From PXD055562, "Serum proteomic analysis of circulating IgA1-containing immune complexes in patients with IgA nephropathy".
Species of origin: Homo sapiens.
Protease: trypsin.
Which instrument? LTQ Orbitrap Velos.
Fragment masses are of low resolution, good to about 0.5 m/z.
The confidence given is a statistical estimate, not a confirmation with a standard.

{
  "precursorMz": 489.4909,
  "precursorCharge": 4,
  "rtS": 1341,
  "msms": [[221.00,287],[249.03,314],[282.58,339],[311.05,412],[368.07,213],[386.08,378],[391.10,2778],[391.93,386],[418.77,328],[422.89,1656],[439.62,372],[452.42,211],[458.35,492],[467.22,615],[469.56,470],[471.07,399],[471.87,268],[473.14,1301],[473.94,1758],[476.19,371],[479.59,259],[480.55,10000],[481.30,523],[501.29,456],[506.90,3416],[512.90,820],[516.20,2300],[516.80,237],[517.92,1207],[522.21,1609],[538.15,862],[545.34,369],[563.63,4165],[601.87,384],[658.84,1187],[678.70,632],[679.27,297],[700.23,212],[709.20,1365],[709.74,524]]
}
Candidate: TFHPLRSEAYNTFSER 90%
Modifications: none; Mass error: +0.6 ppm; Intensity explained: 17%; Bond coverage: 6 of 15; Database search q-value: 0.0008; Protein match: Coagulation factor V (F5, P12259); Residues: 1047-1062; Neutral mass: 1953.934 Da
Peak assignments:
y3	391.10
y4	538.15
b2	249.03
b3	386.08
b10++	601.87
b11++	658.84
b12++	709.20
y3 iso1	391.93